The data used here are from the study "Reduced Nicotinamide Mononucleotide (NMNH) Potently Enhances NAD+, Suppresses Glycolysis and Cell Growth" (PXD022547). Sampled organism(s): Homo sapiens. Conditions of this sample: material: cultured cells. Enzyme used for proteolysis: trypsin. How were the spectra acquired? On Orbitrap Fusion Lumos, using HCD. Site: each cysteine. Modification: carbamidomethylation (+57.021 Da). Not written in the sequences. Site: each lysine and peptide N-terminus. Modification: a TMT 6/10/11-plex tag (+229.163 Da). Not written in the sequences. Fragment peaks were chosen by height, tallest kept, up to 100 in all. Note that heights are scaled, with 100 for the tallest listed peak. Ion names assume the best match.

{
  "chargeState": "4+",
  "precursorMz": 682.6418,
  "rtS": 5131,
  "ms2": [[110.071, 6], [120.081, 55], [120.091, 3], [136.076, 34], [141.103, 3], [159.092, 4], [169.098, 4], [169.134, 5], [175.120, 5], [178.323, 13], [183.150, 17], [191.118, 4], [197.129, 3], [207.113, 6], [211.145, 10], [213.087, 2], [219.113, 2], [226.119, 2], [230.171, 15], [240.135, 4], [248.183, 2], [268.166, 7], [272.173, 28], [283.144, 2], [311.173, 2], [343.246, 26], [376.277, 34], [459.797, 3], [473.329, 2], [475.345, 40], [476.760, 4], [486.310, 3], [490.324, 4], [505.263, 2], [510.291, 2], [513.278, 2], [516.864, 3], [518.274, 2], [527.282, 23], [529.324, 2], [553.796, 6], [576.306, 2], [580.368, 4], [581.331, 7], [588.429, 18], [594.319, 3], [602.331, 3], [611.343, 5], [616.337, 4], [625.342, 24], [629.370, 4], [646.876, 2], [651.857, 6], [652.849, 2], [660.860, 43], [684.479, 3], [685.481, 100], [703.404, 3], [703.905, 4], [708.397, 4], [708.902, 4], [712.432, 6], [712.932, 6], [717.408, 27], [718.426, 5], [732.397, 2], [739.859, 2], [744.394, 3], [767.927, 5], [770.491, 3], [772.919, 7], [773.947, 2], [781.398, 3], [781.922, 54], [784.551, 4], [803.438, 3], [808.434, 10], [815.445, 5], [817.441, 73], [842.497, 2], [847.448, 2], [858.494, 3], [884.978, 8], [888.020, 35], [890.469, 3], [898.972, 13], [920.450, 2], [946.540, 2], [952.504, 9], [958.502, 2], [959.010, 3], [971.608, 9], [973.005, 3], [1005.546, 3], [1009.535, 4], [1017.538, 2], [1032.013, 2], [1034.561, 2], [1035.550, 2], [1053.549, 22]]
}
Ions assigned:
110.07 → imm H
120.08 → imm F
136.08 → imm Y
169.13 → int. PV-28
183.15 → int. PL-28
197.13 → int. PV
211.15 → int. PL
230.17 → tag ion
268.17 → int. PVA
343.25 → y4^2+
376.28 → y1
475.35 → y2
476.76 → b6^2+
510.29 → int. PVALE
518.27 → b7-18^2+
527.28 → b7^2+
581.33 → int. PVALEA
588.43 → y3
616.34 → b9-18^2+
625.34 → b9^2+
651.86 → b10-18^2+
660.86 → b10^2+
685.48 → y4
708.40 → b11-18^2+
708.90 → b11-18^2+ 13C
717.41 → b11^2+
772.92 → b12-18^2+
781.92 → b12^2+
784.55 → y5
808.43 → b13-18^2+
815.45 → b5
817.44 → b13^2+
890.47 → b14-17^2+
898.97 → b14^2+
952.50 → b6
1035.55 → b7-18
1053.55 → b7
Ranking: {"QISQEHTPVALEAYFVPLVK": 0.99}
PTMs: only the fixed ones
Molecular formula: C122[13C]8H205N27[15N]2O34
Calculated monoisotopic mass: 2726.5413 Da
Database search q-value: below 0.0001